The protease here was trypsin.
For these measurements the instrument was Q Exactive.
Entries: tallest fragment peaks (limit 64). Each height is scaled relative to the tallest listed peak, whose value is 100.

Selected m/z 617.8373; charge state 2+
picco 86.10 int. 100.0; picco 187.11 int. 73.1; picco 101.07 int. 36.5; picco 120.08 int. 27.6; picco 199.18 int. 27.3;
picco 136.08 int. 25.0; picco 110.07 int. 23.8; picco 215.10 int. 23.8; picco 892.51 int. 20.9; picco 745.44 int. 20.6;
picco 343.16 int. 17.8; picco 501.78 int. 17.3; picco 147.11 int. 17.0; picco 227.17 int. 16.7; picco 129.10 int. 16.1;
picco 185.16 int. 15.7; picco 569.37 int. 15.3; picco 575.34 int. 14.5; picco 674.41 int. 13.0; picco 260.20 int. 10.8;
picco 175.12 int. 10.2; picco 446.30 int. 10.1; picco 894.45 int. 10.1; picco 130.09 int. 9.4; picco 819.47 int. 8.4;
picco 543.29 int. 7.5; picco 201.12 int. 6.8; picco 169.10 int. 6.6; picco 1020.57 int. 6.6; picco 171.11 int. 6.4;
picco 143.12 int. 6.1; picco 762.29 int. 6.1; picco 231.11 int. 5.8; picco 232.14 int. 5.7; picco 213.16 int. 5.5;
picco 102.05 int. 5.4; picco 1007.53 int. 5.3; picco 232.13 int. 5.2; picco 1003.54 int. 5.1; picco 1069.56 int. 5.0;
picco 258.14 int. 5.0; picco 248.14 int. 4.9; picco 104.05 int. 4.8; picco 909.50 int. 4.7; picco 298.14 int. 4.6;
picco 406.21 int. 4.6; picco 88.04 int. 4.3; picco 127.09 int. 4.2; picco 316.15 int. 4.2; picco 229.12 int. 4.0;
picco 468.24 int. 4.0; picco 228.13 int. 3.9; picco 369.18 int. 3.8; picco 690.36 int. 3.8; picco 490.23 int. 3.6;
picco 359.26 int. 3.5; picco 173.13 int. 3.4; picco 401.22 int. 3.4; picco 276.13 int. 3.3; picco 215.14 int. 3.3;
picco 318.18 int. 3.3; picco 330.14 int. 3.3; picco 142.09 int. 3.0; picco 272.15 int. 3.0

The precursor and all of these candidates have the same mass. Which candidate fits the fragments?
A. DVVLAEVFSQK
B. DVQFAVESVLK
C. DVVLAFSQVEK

DVQFAVESVLK, option B. b and y ions that find a matching peak: 3 for A, 12 for B and 3 for C.

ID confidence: 0.99
What each peak is: 86.10 imm L/I, 88.04 a1, 101.07 imm Q, 102.05 imm E, 120.08 imm F, 129.10 y1-H2O, 130.09 y1-NH3, 143.12 AV-CO internal, 147.11 y1, 171.11 AV internal, 185.16 VL-CO internal, 187.11 a2, 201.12 VE-CO internal, 213.16 VL internal, 215.10 b2, 228.13 VQ internal, 229.12 VE internal, 248.14 QF-CO internal, 260.20 y2, 276.13 QF internal, 298.14 VES-H2O internal, 316.15 VES internal, 318.18 FAV internal, 343.16 b3, 359.26 y3, 446.30 y4, 490.23 b4, 501.78 y9-H2O 2+, 575.34 y5, 674.41 y6, 745.44 y7, 892.51 y8, 1003.54 y9-NH3, 1020.57 y9